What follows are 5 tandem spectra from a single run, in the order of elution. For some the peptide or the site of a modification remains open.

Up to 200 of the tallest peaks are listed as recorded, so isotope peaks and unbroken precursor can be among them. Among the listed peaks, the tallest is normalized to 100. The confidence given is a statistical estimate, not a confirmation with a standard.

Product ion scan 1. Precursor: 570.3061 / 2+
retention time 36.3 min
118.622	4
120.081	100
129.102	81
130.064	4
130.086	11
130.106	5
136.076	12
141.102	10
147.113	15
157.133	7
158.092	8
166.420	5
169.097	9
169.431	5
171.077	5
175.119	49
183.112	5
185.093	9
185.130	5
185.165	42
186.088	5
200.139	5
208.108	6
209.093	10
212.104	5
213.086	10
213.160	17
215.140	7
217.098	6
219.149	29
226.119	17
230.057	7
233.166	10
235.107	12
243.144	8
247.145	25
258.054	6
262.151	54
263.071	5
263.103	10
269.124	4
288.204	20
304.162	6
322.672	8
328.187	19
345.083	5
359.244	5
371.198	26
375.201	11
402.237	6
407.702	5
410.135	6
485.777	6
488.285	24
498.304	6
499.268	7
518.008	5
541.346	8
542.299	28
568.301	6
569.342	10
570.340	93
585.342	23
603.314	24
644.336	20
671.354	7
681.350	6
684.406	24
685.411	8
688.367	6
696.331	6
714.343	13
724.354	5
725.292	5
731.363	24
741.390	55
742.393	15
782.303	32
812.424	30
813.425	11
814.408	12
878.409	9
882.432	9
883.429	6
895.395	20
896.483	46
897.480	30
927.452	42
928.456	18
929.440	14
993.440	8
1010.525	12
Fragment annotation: 175.119 y1 +R, 644.336 y6, 322.672 y6 2+, 741.390 y7 +P, 371.198 y7 2+, 812.424 y8 +A, 927.452 y9 +D, 213.160 b2 +LV, 328.187 b3 +D, 158.092 y1-NH3, 724.354 y7-NH3, 185.165 a2, 742.393 y7 iso1, 813.425 y8 iso1, 928.456 y9 iso1
Suggested sequence: LVDAPPEATAR [85%]
Calculated monoisotopic mass: 1138.5982 Da | Intensity explained: 24% | Order taken from the database: L1-V2, P6-A10
Probable co-eluting peptide: FDM[Oxidation]QDLAER, 2+, precursor 570.75. Ions: 263.103 b2, 304.162 y2, 375.201 y3, 410.135 b3, 488.285 y4, 731.363 y6, 878.409 y7

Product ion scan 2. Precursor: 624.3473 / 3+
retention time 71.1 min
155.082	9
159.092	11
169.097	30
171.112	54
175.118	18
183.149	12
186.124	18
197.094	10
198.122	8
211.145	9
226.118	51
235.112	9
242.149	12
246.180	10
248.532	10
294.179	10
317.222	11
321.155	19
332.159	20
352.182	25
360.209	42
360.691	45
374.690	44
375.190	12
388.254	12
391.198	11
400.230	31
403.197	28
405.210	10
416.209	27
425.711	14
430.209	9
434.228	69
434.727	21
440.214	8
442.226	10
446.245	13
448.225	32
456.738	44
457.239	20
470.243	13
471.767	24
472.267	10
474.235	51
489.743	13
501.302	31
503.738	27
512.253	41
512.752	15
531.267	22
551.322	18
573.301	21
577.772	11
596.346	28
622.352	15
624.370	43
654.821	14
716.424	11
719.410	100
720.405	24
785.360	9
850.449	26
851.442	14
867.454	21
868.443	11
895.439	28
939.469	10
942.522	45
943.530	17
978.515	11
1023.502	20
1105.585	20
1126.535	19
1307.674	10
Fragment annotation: 501.302 y5, 716.424 y7 +SK, 942.522 y9 +PE, 471.767 y9 2+, 1105.585 y10 +Y, 171.112 b2 +VA, 242.149 b3 +A, 186.124 y2-H2O, 472.267 y9 2+ iso1, 943.530 y9 iso1
Suggested sequence: VAAPQLSVYPESKPLSGK [90%]
Calculated monoisotopic mass: 1870.0200 Da | Intensity explained: 15% | Order taken from the database: V1-A2, P4-V8, P10-E11, S12-K13, P14-K18

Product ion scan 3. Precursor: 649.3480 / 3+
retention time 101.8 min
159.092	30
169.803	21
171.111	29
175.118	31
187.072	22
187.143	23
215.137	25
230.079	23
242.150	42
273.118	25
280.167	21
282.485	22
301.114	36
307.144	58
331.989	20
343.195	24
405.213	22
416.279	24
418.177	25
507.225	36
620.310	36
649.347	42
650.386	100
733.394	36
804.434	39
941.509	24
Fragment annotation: 307.144 y2 +C[Carbamidomethyl]K, 507.225 y4 +AE, 620.310 y5 +L, 733.394 y6 +L, 804.434 y7 +A, 242.150 b2 +IQ, 343.195 b3 +T, 418.177 y3-H2O, 649.347 precursor 3+, 273.118 SGQ internal
Suggested sequence: IQTIALTESGQALLAEC[Carbamidomethyl]K [90%]
Calculated monoisotopic mass: 1945.0190 Da | Intensity explained: 44% | Order taken from the database: I1-Q2, I4-Q11, A15-E16, C17-K18

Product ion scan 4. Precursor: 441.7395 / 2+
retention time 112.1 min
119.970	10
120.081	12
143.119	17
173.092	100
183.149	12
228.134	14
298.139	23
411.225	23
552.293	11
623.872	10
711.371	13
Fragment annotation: 173.092 y2 +PG, 298.139 PEA internal, 411.225 PEAL internal
Suggested sequence: WPEALLPG [55%]

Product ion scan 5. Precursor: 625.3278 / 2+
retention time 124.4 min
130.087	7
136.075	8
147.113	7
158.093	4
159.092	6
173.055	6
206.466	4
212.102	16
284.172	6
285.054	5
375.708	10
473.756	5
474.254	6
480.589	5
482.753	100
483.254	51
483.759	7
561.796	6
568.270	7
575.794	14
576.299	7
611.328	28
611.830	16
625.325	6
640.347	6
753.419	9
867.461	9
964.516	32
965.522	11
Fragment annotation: none made
Suggested sequence: unassigned

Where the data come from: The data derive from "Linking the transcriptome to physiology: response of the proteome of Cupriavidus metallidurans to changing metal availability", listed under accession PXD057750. Organism(s): Cupriavidus metallidurans CH34. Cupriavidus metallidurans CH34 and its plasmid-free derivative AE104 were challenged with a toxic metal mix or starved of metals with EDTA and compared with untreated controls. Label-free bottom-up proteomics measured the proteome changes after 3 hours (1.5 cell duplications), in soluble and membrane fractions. Conditions of this sample: medium: Tris-buffered mineral salt medium with sodium gluconate. Digested with trypsin. Instrument used: Orbitrap Exploris 480. Fragmentation used: HCD.